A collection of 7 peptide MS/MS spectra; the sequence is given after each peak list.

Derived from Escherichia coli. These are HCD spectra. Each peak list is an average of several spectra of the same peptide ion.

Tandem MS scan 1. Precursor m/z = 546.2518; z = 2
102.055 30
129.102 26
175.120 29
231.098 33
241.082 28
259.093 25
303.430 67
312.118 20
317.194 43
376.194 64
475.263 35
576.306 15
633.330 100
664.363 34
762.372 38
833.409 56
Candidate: EEAEGTVGSGR
Confidence: confident
Other possibilities: none found
Residues whose order the peaks leave open: G8-G10
Annotation: 102.055 a1, 175.120 y1, 231.098 a2, 241.082 b2-18, 259.093 b2, 312.118 b3-18, 376.194 y4, 475.263 y5, 576.306 y6, 633.330 y7, 762.372 y8, 833.409 y9

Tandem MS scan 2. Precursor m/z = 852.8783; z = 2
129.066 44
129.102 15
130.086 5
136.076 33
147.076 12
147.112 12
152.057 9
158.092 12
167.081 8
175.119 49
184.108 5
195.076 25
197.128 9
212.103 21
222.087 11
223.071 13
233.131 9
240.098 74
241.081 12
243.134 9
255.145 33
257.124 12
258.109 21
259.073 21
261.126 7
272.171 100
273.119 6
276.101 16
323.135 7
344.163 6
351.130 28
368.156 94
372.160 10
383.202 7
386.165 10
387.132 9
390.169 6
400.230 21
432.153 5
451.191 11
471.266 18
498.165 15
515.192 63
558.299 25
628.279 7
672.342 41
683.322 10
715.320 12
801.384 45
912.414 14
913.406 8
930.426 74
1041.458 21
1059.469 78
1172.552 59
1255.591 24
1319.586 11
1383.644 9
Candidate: EQQM(ox)LEEENSAQPR
Confidence: confident
Other possibilities: none found
Residues whose order the peaks leave open: E1-Q2
Annotation: 158.092 y1-17, 175.119 y1, 233.131 M(ox)L-28 internal, 240.098 b2-18, 241.081 b2-17, 243.134 LE internal, 255.145 y2-17, 257.124 QQ internal, 258.109 b2, 261.126 M(ox)L internal, 272.171 y2, 273.119 NSA internal, 276.101 QM(ox) internal, 368.156 b3-18, 372.160 M(ox)LE-18 internal, 383.202 y3-17, 386.165 b3, 390.169 M(ox)LE internal, 400.230 y3, 471.266 y4, 515.192 b4-18, 558.299 y5, 628.279 b5-18, 672.342 y6, 715.320 y12-18(2+), 801.384 y7, 912.414 y8-18, 913.406 y8-17, 930.426 y8, 1041.458 y9-18, 1059.469 y9, 1172.552 y10, 1255.591 y11-64, 1319.586 y11, 1383.644 y12-64

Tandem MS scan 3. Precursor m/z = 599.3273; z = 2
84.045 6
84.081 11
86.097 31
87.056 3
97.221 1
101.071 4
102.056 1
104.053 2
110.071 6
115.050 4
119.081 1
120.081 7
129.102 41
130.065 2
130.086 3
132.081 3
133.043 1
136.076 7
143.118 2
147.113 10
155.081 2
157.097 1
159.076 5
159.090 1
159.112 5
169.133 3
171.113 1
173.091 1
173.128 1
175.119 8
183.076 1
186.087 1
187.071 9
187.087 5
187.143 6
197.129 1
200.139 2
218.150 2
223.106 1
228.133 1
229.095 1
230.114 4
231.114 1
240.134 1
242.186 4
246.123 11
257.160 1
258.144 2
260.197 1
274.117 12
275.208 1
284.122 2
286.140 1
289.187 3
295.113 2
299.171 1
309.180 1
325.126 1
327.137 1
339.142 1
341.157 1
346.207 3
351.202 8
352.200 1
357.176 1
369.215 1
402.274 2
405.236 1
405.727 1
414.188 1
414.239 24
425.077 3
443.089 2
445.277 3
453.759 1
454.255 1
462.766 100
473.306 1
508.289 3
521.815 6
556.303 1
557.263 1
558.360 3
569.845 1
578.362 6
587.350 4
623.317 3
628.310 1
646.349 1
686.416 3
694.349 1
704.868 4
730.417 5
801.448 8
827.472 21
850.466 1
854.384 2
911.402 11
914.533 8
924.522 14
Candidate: E(pyro)ATIDVNALAAK
Confidence: confident
Other possibilities: none found
Residues whose order the peaks leave open: E1-A2
Annotation: 84.045 a1, 84.081 immonium K-17, 86.097 immonium L/I, 87.056 immonium N, 129.102 y1-18, 130.086 y1-17, 147.113 y1, 155.081 a2, 183.076 b2, 200.139 y2-18, 218.150 y2, 284.122 b3, 289.187 y3, 402.274 y4, 473.306 y5, 508.289 y10(2+), 587.350 y6, 686.416 y7, 801.448 y8, 914.533 y9

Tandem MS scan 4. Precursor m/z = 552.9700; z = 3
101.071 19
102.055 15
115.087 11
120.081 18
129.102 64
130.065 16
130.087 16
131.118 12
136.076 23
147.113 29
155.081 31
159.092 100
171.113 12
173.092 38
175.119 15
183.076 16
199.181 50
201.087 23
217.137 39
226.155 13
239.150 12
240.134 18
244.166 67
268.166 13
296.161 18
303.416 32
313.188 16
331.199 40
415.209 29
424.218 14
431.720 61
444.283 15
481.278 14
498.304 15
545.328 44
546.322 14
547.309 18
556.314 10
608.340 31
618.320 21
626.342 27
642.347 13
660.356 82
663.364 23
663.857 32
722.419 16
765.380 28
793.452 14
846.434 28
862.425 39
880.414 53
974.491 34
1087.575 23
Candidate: EALQKLGAWDTLSPK
Confidence: confident
Other possibilities: none found
Residues whose order the peaks leave open: E1-A2, L3-Q4, G7-A8
Annotation: 101.071 immonium Q, 102.055 a1, 129.102 y1-18, 130.087 y1-17, 147.113 y1, 159.092 immonium W, 171.113 LG internal, 173.092 a2, 183.076 b2-18, 201.087 b2, 226.155 y2-18, 244.166 y2, 296.161 b3-18, 313.188 y3-18, 331.199 y3, 415.209 y7-17(2+), 424.218 b4-18, 444.283 y4, 545.328 y5, 546.322 y5 isotope, 608.340 y11(2+), 642.347 y6-18, 660.356 y6, 663.364 y12-18(2+), 663.857 b12(2+), 722.419 b7-18, 793.452 b8-18, 846.434 y7, 974.491 y9, 1087.575 y10

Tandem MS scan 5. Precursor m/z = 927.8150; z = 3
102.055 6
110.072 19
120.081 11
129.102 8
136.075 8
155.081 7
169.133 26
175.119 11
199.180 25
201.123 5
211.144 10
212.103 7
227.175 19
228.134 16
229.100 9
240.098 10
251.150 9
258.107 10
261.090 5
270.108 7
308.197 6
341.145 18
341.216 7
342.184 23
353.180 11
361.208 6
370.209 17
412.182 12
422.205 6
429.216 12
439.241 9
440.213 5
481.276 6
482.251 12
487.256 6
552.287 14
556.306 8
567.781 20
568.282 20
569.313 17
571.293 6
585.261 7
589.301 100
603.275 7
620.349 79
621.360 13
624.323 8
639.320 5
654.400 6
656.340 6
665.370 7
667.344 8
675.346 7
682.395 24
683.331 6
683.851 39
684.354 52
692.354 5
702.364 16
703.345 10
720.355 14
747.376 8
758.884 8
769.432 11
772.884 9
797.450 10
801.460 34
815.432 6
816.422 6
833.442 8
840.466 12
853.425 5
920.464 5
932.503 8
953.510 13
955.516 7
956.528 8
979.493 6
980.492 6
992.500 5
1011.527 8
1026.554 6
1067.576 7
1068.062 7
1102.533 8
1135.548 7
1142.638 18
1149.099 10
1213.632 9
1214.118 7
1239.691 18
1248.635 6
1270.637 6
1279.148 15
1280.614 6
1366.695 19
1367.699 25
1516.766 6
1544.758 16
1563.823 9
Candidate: EQLSYVIGTEVPVPGGEASAIQSVHIT
Confidence: probable
Other possibilities: none found
Residues whose order the peaks leave open: E1-Q2, L3-V6, G8-V13, P14-E17, S19-A20, I21-Q22, S23-V24, H25-T27
Annotation: 102.055 a1, 110.072 immonium H, 136.075 immonium Y, 212.103 PGG internal, 240.098 b2-18, 258.107 b2, 341.145 PGGE internal, 353.180 b3-18, 370.209 y3, 412.182 PGGEA internal, 440.213 b4-18, 556.306 y5, 603.275 b5-18, 667.344 y6-17, 683.851 y14(2+), 684.354 y14(2+) isotope, 692.354 a6, 720.355 b6, 797.450 y7, 815.432 b7-18, 833.442 b7, 955.516 y9, 956.528 y9 isotope, 1026.554 y10, 1102.533 b10-18, 1366.695 y14, 1367.699 y14 isotope

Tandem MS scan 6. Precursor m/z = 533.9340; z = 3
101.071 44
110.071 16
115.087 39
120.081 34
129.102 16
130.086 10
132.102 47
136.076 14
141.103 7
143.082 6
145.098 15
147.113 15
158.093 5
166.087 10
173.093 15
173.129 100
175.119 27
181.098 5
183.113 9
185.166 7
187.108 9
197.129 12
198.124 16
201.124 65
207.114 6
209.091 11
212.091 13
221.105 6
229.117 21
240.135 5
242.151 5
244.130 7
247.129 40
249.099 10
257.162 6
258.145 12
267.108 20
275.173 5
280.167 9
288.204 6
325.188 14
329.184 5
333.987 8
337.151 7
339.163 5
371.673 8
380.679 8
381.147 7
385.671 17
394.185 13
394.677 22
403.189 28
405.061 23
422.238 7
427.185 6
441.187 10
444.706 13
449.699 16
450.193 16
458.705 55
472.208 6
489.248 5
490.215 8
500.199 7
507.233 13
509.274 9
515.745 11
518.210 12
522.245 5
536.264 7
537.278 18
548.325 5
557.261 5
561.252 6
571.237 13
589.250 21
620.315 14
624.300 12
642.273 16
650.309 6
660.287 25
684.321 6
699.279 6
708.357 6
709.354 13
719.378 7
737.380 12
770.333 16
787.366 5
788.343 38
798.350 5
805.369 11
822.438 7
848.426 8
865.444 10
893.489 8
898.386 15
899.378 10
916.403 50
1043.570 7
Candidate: EHNHAAQQPQVLDI
Confidence: confident
Other possibilities: none found
Residues whose order the peaks leave open: E1-H2, Q10-L12
Annotation: 101.071 immonium Q, 110.071 immonium H, 132.102 y1, 229.117 y2-18, 247.129 y2, 249.099 b2-18, 267.108 b2, 325.188 PQV internal, 381.147 b3, 385.671 b7-18(2+), 394.185 NHAA internal, 394.677 b7(2+), 449.699 b8-18(2+), 450.193 b8-17(2+), 458.705 b8(2+), 490.215 a4, 500.199 b4-18, 507.233 b9(2+), 518.210 b4, 561.252 a5, 571.237 b5-18, 589.250 b5, 642.273 b6-18, 660.287 b6, 770.333 b7-18, 788.343 b7, 898.386 b8-18, 899.378 b8-17, 916.403 b8

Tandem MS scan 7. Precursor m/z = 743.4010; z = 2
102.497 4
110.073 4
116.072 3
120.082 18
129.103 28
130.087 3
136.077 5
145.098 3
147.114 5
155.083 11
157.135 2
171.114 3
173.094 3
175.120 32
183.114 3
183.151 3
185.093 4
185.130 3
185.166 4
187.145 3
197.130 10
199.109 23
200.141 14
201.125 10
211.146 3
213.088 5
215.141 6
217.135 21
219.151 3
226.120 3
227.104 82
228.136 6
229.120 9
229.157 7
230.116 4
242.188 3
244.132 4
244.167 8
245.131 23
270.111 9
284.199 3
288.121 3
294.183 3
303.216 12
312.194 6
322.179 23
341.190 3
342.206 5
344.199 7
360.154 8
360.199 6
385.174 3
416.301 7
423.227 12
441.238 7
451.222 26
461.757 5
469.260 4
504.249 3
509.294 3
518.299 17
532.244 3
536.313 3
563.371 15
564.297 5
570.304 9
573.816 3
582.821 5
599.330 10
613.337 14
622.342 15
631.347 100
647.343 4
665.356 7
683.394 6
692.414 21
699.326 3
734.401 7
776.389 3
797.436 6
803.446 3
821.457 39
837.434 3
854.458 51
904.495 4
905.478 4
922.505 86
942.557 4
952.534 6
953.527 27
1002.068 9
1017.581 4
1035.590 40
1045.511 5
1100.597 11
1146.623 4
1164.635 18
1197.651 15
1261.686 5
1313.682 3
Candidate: E(pyro)LPELTEEFIKR
Confidence: confident
Other possibilities: none found
Residues whose order the peaks leave open: E1-L2
Annotation: 120.082 immonium F, 175.120 y1, 183.151 LP-28 internal, 187.145 LT-28 internal, 197.130 a2, 199.109 PE-28 internal, 211.146 LP internal, 215.141 LT internal, 227.104 PE internal, 242.188 IK internal, 294.183 a3, 303.216 y2, 322.179 b3, 416.301 y3, 423.227 a4, 441.238 PELT internal, 451.222 b4, 461.757 y7(2+), 509.294 y8-18(2+), 518.299 y8(2+), 563.371 y4, 573.816 y9-18(2+), 582.821 y9(2+), 622.342 y10-18(2+), 631.347 y10(2+), 647.343 b6-18, 665.356 b6, 692.414 y5, 699.326 PELTEE internal, 734.401 precursor-18(2+), 776.389 b7-18, 803.446 y6-18, 821.457 y6, 904.495 y7-18, 905.478 y7-17, 922.505 y7, 1017.581 y8-18, 1035.590 y8, 1146.623 y9-18, 1164.635 y9, 1261.686 y10